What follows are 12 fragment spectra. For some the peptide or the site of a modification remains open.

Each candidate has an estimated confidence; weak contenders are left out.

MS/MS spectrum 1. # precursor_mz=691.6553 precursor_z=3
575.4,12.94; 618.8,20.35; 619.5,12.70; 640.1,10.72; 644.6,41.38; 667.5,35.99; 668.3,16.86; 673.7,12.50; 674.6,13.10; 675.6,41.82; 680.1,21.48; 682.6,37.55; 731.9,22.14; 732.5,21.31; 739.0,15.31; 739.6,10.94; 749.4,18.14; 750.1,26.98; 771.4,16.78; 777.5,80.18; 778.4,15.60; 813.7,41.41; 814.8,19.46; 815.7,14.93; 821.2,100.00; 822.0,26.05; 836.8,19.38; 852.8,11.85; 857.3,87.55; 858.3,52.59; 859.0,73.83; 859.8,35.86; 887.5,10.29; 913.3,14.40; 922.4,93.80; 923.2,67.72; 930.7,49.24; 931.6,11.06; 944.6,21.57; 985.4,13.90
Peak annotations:
| m/z | ion |
|---|---|
| 575.4 | y_9²⁺ |
| 618.8 | y_10²⁺ |
| 675.6 | y_11²⁺ |
| 731.9 | y_12²⁺ |
| 813.7 | y_13²⁺ |
| 857.3 | y_14²⁺ |
| 922.4 | y_7 |
| 923.2 | y_7 isotope |
Proposed sequence: NDMSYIISNLGHFQDYR, probability 99%
Monoisotopic mass: 2071.9422 Da | Mass error: +0.9 ppm | Intensity explained: 31% | Precursor neutral mass: 2071.944 Da

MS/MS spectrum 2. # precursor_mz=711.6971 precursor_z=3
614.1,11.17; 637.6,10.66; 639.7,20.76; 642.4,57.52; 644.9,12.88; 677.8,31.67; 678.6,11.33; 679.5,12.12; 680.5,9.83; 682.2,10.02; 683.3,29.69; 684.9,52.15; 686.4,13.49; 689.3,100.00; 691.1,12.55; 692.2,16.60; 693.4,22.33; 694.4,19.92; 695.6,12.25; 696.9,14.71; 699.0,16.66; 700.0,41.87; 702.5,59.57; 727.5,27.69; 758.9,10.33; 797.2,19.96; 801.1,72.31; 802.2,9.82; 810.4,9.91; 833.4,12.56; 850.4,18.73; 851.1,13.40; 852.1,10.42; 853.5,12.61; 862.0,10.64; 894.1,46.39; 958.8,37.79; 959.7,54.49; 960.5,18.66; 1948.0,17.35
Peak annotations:
| m/z | ion |
|---|---|
| 614.1 | y_12²⁺ |
| 642.4 | y_13²⁺ |
| 677.8 | y_14²⁺ |
| 727.5 | y_15²⁺ |
| 801.1 | y_16²⁺ |
| 833.4 | b_8-NH3 |
| 850.4 | b_8 or y_17²⁺ |
| 894.1 | y_18²⁺ or b_18²⁺ |
| 959.7 | y_19²⁺ |
Proposed sequence: NTMSVFVAGVQPEGIAGKDGR, probability 90%
Monoisotopic mass: 2132.0684 Da | Mass error: +0.5 ppm | Intensity explained: 33% | Precursor neutral mass: 2132.069 Da

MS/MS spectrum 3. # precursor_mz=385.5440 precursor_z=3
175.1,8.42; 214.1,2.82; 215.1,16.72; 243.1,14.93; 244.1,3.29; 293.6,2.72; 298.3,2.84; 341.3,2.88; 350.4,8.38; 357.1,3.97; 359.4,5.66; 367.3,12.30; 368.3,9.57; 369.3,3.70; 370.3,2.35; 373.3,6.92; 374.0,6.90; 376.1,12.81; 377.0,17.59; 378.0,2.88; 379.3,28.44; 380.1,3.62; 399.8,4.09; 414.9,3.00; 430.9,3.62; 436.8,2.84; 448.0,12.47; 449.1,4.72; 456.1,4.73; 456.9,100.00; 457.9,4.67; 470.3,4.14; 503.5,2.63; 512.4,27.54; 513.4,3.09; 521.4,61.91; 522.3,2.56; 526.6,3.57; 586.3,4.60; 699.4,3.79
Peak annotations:
| m/z | ion |
|---|---|
| 215.1 | a_2 |
| 243.1 | b_2 |
| 293.6 | y_5²⁺ |
| 350.4 | y_6²⁺ |
| 357.1 | b_3 |
| 399.8 | y_7²⁺ |
| 448.0 | y_8-H2O²⁺ |
| 456.9 | y_8²⁺ |
| 512.4 | y_9-H2O²⁺ |
| 521.4 | y_9²⁺ |
| 586.3 | y_5 |
| 699.4 | y_6 |
Proposed sequence: LENVLHTNSK, probability 99%
Monoisotopic mass: 1153.6091 Da | Mass error: +0.9 ppm | Intensity explained: 60% | Precursor neutral mass: 1153.610 Da

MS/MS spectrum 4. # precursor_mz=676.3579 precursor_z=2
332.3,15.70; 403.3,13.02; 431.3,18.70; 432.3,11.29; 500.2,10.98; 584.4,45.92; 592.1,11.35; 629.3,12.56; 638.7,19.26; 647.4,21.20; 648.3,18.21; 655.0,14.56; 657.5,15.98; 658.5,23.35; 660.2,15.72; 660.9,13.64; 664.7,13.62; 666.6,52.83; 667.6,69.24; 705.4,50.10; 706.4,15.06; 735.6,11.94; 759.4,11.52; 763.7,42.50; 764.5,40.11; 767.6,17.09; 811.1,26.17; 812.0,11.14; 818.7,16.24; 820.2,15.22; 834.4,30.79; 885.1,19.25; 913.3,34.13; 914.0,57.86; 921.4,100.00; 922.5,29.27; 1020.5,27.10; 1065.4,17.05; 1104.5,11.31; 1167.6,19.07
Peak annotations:
| m/z | ion |
|---|---|
| 332.3 | b_3 |
| 403.3 | a_4 |
| 431.3 | b_4 |
| 432.3 | y_4 |
| 500.2 | b_5-H2O |
| 584.4 | y_11²⁺ |
| 629.3 | b_6-H2O |
| 647.4 | b_6 |
| 648.3 | y_6 |
| 667.6 | prec-H2O²⁺ |
| 705.4 | y_7 |
| 706.4 | y_7 isotope |
| 834.4 | y_8 |
| 921.4 | y_9 |
| 922.5 | y_9 isotope |
| 1020.5 | y_10 |
| 1104.5 | b_11 |
| 1167.6 | y_11 |
Proposed sequence: IAFVSEGSELATK, probability 99%
Monoisotopic mass: 1350.7031 Da | Mass error: -1.4 ppm | Intensity explained: 51% | Precursor neutral mass: 1350.701 Da

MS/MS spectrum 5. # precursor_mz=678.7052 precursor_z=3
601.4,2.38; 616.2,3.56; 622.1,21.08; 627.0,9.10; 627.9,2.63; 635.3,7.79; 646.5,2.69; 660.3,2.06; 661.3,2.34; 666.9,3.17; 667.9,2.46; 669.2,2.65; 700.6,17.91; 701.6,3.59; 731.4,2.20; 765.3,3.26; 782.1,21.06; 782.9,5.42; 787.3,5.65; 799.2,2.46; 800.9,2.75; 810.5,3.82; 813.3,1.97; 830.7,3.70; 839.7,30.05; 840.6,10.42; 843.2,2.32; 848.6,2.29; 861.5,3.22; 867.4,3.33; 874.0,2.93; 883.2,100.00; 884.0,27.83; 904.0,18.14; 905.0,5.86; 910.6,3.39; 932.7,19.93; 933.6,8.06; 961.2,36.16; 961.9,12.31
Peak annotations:
| m/z | ion |
|---|---|
| 622.1 | y_16³⁺ |
| 627.0 | y_11²⁺ |
| 700.6 | y_12²⁺ |
| 782.1 | y_13²⁺ |
| 839.7 | y_14²⁺ |
| 883.2 | y_15²⁺ |
| 932.7 | y_16²⁺ |
| 961.2 | y_17²⁺ |
Proposed sequence: LGVSDYFGEIALLLDRPR, probability 90%
Monoisotopic mass: 2033.0946 Da | Mass error: -0.4 ppm | Intensity explained: 61% | Precursor neutral mass: 2033.094 Da

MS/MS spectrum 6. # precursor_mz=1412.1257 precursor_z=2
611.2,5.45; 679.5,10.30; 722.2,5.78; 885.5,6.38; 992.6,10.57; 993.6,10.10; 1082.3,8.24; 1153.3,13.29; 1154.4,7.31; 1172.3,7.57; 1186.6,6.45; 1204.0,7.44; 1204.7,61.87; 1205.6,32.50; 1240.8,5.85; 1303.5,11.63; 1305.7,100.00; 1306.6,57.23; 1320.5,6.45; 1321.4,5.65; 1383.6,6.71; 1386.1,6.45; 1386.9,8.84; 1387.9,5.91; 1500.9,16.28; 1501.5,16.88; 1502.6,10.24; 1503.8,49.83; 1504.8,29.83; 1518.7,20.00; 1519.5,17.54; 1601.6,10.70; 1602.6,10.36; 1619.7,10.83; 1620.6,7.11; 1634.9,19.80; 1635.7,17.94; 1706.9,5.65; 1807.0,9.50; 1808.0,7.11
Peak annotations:
| m/z | ion |
|---|---|
| 679.5 | y_6 |
| 722.2 | b_6-H2O |
| 885.5 | b_7-H2O |
| 992.6 | y_9 |
| 1172.3 | b_10-NH3 |
| 1204.7 | y_11 |
| 1205.6 | y_11 isotope |
| 1303.5 | b_11-NH3 |
| 1305.7 | y_12 |
| 1306.6 | y_12 isotope |
| 1320.5 | b_11 |
| 1321.4 | b_11 isotope |
| 1501.5 | b_13-NH3 |
| 1502.6 | b_13-NH3 isotope |
| 1503.8 | y_14 |
| 1504.8 | y_14 isotope |
| 1518.7 | b_13 |
| 1519.5 | b_13 isotope |
| 1601.6 | b_14-H2O |
| 1602.6 | b_14-H2O isotope |
| 1619.7 | b_14 |
| 1620.6 | b_14 isotope |
| 1634.9 | y_15 |
| 1635.7 | y_15 isotope |
| 1807.0 | y_17 |
| 1808.0 | y_17 isotope |
Proposed sequence: EYC(+57.02)GDDYNTAMVVTPDSLITC(+57.02)GTLK, probability 90%
Monoisotopic mass: 2822.2449 Da | Mass error: -2.8 ppm | Intensity explained: 83% | Taxon: Magallana gigas | Precursor neutral mass: 2822.237 Da

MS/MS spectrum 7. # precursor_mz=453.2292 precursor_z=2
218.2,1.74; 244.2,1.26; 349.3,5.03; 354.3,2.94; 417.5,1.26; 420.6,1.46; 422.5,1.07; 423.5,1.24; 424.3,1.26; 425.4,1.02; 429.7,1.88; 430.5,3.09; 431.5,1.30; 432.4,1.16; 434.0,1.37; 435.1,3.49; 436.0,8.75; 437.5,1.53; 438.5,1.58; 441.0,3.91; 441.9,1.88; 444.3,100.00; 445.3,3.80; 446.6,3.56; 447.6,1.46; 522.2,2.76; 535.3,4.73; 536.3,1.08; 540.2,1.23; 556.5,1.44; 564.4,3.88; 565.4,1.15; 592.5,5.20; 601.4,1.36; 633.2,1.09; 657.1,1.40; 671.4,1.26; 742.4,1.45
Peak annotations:
| m/z | ion |
|---|---|
| 349.3 | y_3 |
| 354.3 | b_4-NH3 |
| 444.3 | prec-H2O²⁺ |
| 535.3 | y_5 |
| 536.3 | y_5 isotope |
Proposed sequence: QGGQSVMAK, probability 90%
Monoisotopic mass: 904.4437 Da | Mass error: +0.2 ppm | Intensity explained: 61% | Precursor neutral mass: 904.444 Da

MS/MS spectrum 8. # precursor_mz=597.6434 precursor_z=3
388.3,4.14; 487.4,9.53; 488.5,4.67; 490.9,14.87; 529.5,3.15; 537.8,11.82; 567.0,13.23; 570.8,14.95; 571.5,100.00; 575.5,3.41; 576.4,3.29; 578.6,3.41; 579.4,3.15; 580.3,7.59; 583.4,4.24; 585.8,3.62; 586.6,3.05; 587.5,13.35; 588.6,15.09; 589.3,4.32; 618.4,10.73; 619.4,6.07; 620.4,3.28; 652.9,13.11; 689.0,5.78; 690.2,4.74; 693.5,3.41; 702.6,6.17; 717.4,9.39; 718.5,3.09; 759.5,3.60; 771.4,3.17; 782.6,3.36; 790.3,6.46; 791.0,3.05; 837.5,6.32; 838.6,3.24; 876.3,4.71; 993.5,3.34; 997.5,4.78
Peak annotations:
| m/z | ion |
|---|---|
| 487.4 | y_4 |
| 537.8 | b_9²⁺ |
| 571.5 | y_10-H2O²⁺ |
| 580.3 | y_10²⁺ |
| 587.5 | b_10²⁺ |
| 618.4 | y_5 |
| 652.9 | b_11²⁺ |
| 702.6 | b_12²⁺ |
| 717.4 | y_6 |
| 718.5 | y_6 isotope |
| 759.5 | b_13²⁺ |
Proposed sequence: NKYPEVEDVVMVNVR, probability 99%
Monoisotopic mass: 1789.9033 Da | Mass error: +2.8 ppm | Intensity explained: 54% | Precursor neutral mass: 1789.908 Da

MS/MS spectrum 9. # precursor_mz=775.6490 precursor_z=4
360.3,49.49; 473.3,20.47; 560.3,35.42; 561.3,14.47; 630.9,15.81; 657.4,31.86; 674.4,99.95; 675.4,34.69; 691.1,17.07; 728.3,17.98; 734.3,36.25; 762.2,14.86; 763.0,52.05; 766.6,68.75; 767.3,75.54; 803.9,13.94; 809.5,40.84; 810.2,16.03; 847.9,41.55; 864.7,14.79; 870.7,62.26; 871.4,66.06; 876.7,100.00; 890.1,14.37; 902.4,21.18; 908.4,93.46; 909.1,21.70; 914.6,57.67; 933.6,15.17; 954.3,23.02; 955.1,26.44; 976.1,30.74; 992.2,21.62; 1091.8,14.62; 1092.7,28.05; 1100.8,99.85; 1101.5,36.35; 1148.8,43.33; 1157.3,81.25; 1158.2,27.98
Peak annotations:
| m/z | ion |
|---|---|
| 360.3 | y_3 |
| 473.3 | y_4 |
| 560.3 | y_5 |
| 561.3 | y_5 isotope |
| 674.4 | y_6 |
| 675.4 | y_6 isotope |
| 691.1 | b_18³⁺ |
| 734.3 | b_19³⁺ |
| 809.5 | b_21³⁺ |
| 876.7 | b_23³⁺ |
| 890.1 | y_15²⁺ |
| 933.6 | b_25³⁺ |
| 976.1 | b_26³⁺ |
| 992.2 | y_17²⁺ |
| 1091.8 | b_19-H2O²⁺ |
| 1100.8 | b_19²⁺ |
| 1157.3 | b_20²⁺ |
Proposed sequence: QKVEALEAFTGFETNNKYEILNSLGQR, probability 90%
Monoisotopic mass: 3098.5673 Da | Mass error: -0.1 ppm | Intensity explained: 45% | Precursor neutral mass: 3098.567 Da

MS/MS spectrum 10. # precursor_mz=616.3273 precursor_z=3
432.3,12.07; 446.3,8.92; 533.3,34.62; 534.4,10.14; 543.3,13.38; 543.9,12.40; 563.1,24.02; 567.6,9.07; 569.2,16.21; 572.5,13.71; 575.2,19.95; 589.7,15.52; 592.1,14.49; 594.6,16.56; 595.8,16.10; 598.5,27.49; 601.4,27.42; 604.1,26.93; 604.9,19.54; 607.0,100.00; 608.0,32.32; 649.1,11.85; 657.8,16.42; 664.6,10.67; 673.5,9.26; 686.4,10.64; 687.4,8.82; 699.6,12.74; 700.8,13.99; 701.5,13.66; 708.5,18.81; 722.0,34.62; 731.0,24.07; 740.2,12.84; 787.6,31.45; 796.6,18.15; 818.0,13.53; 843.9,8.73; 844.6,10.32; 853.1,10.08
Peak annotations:
| m/z | ion |
|---|---|
| 432.3 | y_4 |
| 533.3 | y_5 |
| 534.4 | y_5 isotope |
| 543.9 | b_11²⁺ |
| 601.4 | b_12²⁺ |
| 657.8 | b_13²⁺ |
| 673.5 | y_13²⁺ |
| 686.4 | b_7 |
| 708.5 | b_14²⁺ |
| 722.0 | y_14-H2O²⁺ |
| 731.0 | y_14²⁺ |
| 787.6 | y_15-H2O²⁺ |
| 796.6 | y_15²⁺ |
| 853.1 | y_16²⁺ |
Proposed sequence: AALMDALNKGTDITSGLR, probability 99%
Monoisotopic mass: 1845.9618 Da | Mass error: -1.0 ppm | Intensity explained: 35% | Taxon: Magallana gigas | Precursor neutral mass: 1845.960 Da

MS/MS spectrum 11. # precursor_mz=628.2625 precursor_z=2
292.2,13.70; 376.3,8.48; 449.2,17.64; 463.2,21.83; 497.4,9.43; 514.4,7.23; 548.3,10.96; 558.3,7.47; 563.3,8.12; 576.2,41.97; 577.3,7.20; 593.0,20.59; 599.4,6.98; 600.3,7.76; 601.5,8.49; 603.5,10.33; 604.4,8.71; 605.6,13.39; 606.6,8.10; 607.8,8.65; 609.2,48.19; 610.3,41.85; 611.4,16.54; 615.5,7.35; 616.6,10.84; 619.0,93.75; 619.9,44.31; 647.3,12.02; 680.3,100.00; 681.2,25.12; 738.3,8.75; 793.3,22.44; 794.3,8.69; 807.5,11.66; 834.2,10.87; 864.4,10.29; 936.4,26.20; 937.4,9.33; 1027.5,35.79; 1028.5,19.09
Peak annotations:
| m/z | ion |
|---|---|
| 449.2 | y_3 |
| 463.2 | b_4 |
| 497.4 | y_8²⁺ |
| 548.3 | a_5 |
| 558.3 | b_5-H2O |
| 576.2 | b_5 |
| 577.3 | b_5 isotope |
| 609.2 | y_4 |
| 619.0 | prec-H2O²⁺ |
| 647.3 | b_6 |
| 680.3 | y_5 |
| 681.2 | y_5 isotope |
| 793.3 | y_6 |
| 794.3 | y_6 isotope |
| 864.4 | y_7 |
Proposed sequence: FDEAIAC(+57.02)C(+57.02)NR, probability 99%
Monoisotopic mass: 1254.5121 Da | Mass error: -1.3 ppm | Intensity explained: 54% | Precursor neutral mass: 1254.510 Da

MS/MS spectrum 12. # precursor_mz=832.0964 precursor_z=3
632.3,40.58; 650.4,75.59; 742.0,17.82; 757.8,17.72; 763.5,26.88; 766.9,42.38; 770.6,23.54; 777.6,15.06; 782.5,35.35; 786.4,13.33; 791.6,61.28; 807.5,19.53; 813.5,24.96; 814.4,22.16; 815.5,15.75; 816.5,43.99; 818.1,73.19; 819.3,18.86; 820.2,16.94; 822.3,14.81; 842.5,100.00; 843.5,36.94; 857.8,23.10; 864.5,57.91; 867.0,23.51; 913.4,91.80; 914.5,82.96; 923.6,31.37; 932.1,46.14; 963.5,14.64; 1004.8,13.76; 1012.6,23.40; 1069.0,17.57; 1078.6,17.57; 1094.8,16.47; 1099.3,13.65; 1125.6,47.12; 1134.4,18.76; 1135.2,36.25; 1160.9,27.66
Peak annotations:
| m/z | ion |
|---|---|
| 632.3 | y_5 |
| 742.0 | b_14²⁺ |
| 791.6 | b_15²⁺ |
| 842.5 | y_7 |
| 843.5 | y_7 isotope |
| 913.4 | y_8 |
| 932.1 | b_18²⁺ |
| 1012.6 | y_9 |
| 1094.8 | b_21²⁺ |
Proposed sequence: KLIATDGVFSMDGFVAPLPDIC(+57.02)K, probability 60%
Precursor neutral mass: 2493.267 Da

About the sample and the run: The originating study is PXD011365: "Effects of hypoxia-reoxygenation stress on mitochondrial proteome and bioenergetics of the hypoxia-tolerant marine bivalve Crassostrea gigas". Organism(s): Magallana gigas. Protease for the digest: trypsin. The fragment scans are low resolution (about ±0.5 m/z).